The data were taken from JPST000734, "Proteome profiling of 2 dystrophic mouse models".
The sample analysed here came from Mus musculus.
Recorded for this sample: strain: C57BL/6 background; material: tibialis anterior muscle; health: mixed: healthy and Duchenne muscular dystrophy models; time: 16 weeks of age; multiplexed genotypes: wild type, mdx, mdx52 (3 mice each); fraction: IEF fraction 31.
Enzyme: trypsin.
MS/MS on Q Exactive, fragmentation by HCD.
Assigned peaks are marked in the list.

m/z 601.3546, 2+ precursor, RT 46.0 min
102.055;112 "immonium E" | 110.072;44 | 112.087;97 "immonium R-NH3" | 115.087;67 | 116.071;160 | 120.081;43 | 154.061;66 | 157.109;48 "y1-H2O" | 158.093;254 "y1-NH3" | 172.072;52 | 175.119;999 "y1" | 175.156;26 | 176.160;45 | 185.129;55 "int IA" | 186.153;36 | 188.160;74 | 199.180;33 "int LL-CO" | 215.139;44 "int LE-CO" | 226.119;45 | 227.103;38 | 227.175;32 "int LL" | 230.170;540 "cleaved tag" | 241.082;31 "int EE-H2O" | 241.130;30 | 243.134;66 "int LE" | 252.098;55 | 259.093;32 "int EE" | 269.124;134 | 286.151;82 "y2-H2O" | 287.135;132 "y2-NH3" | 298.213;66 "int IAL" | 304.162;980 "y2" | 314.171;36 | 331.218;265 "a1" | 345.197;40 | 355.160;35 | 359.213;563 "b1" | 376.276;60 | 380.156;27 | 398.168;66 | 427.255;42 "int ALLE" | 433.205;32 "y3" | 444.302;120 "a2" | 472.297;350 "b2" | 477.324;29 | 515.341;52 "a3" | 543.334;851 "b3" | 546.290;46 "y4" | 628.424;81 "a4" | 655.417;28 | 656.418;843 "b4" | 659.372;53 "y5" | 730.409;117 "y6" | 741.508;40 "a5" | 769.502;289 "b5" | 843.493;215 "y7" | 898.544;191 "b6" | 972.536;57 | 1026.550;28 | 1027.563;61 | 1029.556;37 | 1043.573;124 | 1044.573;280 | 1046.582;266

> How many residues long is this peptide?
It has 8 residues.

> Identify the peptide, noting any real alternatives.
[TMT6plex]-EIALLEER
Reliability: 99%

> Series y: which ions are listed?
y1, y2, y3, y4, y5, y6 and y7.